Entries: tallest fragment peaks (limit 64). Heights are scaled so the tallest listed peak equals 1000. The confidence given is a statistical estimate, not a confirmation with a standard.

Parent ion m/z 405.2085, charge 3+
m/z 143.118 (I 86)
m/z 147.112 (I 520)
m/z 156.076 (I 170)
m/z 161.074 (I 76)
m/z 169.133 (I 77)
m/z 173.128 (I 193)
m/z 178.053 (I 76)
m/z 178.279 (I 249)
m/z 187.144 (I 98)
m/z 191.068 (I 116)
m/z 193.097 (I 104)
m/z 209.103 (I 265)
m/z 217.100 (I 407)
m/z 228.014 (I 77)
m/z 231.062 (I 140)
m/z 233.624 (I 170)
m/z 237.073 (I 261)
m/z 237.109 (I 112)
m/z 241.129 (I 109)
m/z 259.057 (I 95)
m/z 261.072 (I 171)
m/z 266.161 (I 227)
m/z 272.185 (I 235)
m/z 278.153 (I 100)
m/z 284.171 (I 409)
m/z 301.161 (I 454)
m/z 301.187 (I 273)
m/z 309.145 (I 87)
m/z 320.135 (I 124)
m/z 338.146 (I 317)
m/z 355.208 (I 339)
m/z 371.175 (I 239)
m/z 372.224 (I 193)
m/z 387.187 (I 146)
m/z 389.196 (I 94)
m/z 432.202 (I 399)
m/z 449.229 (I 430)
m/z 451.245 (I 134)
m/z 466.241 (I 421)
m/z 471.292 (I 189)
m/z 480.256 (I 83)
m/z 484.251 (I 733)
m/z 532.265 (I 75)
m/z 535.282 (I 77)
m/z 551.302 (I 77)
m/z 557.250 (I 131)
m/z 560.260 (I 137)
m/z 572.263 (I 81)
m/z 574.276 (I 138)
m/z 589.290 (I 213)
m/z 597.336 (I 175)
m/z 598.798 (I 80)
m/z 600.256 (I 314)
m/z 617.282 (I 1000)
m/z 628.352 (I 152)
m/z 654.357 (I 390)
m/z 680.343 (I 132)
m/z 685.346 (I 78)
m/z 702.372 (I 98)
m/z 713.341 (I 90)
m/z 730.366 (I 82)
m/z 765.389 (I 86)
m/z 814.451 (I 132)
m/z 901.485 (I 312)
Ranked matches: {"(carb)-TRMQGLEAHK": "fairly high, 90%"}
Modifications: carbamylation on the N-terminus | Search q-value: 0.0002 | Neutral mass: 1212.604 Da | Residues whose order the peaks leave open: none
Assigned peaks: y(1) 147.112 | y(2) 284.171 | y(3) 355.208 | y(4) 484.251 | y(5) 597.336 | y(6) 654.357 | y(9)^2 535.282 | b(2) 301.161 | b(3) 432.202 | b(4) 560.260 | b(5) 617.282 | b(5)^2 309.145 | b(6) 730.366 | y(2)-H2O 266.161 | y(4)-H2O 466.241 | y(4)-H2O^2 233.624 | y(7)-NH3 765.389 | b(5)-NH3 600.256 | b(6)-NH3 713.341 | a(4) 532.265 | a(5) 589.290 | a(6) 702.372 | int AH 209.103 | int EAH-H2O 320.135 | int EAH 338.146

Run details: The study covers Homo sapiens and Mus musculus. The study asks how the dioxygenase JMJD5 acts on its targets and identifies arginine hydroxylation of ISY1, which then inhibits PRMT6. These runs analyse ISY1 in the presence of wild-type or catalytically dead JMJD5, in triplicate, presumably to detect the JMJD5-dependent hydroxylation. Sample details: genotype: JMJD5 wild type. Proteins were digested with trypsin. Fragment spectra were generated by HCD and measured on Orbitrap Fusion Lumos.